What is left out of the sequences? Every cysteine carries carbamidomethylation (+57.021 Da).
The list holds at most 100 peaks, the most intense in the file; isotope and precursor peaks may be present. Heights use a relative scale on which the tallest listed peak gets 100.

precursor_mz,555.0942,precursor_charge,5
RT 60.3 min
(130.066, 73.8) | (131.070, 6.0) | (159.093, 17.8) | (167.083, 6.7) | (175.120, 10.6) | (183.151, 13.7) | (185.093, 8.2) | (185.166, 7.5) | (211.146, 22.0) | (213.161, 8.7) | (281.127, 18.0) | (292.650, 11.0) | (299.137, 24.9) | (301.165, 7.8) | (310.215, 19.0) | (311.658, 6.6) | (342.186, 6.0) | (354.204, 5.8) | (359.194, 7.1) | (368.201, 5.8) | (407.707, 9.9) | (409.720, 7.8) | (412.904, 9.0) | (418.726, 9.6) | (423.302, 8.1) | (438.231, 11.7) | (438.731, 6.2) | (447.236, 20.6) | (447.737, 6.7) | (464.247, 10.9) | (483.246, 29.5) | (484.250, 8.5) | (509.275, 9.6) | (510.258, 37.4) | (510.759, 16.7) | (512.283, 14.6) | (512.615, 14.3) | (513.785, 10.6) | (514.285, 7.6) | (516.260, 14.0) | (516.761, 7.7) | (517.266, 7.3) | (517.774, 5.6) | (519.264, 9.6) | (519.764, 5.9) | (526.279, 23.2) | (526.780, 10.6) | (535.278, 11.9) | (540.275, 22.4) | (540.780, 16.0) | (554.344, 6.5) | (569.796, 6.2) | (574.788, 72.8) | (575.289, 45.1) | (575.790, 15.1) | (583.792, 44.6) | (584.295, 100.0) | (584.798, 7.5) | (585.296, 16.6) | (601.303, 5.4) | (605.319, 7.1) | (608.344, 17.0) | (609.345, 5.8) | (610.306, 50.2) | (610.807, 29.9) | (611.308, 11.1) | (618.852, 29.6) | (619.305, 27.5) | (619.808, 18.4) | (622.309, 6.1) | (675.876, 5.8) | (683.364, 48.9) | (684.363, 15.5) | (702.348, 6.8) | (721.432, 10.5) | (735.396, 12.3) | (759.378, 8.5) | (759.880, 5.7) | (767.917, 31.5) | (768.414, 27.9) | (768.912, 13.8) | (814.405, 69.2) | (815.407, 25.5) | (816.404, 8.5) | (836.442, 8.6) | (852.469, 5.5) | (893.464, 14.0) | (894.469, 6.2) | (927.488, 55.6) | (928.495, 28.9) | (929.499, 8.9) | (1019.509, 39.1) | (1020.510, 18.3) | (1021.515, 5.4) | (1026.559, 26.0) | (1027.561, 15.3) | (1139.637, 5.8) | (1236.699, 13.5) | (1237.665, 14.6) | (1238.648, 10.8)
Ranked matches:
1. GSRPHSLTGWSAPSNPLVIMVTGNHR: 99%
Modified residues: none; Formula: C120H191N39O35S; Calculated monoisotopic mass: 2770.4086 Da; Precursor error: +9.4 ppm; Protein: Killer cell immunoglobulin-like receptor 3DL2 (KIR3DL2, P43630); Protein positions: 97-122
Annotation:
immonium W	159.093
internal PS-H2O	167.083
y1	175.120
internal PL-CO	183.151
internal PS	185.093
internal LV-CO	185.166
internal PL	211.146
internal LV	213.161
internal PSN-H2O	281.127
y5++	292.650
internal PSN	299.137
b3	301.165
internal PLV	310.215
b6++	311.658
y6++	342.186
b7-H2O++	359.194
b7++	368.201
y7++	407.707
b8-H2O++	409.720
y11+++	412.904
b8++	418.726
internal PLVI	423.302
b9-H2O++	438.231
b9-H2O++ isotope	438.731
b9++	447.236
b9++ isotope	447.737
y8++	464.247
y4	483.246
y4 isotope	484.250
internal PSNPL	509.275
y14+++	512.283
y14+++ isotope	512.615
y9++	513.785
y9++ isotope	514.285
y24^5	526.279
b5	535.278
b10++	540.275
b10++ isotope	540.780
internal PLVIM	554.344
b11-H2O++	574.788
b11-H2O++ isotope	575.289
b11-H2O++ 2nd isotope	575.790
b11++	583.792
y5	584.295
y5 isotope	585.296
internal PSNPLV	608.344
internal PSNPLV isotope	609.345
b12-H2O++	610.306
b12-H2O++ isotope	610.807
b12-H2O++ 2nd isotope	611.308
y11++	618.852
b12++	619.305
b12++ isotope	619.808
b6	622.309
y12++	675.876
y6	683.364
y6 isotope	684.363
b14-H2O++	702.348
b7	735.396
b15-H2O++	759.378
b15-H2O++ isotope	759.880
y14++	767.917
y14++ isotope	768.414
y14++ 2nd isotope	768.912
y7	814.405
y7 isotope	815.407
y7 2nd isotope	816.404
b8	836.442
b9	893.464
b9 isotope	894.469
y8	927.488
y8 isotope	928.495
y8 2nd isotope	929.499
y9	1026.559
y9 isotope	1027.561
y10	1139.637
y11	1236.699

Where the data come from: Derived from Homo sapiens. The protease here was trypsin. For these spectra the fragmentation method was HCD.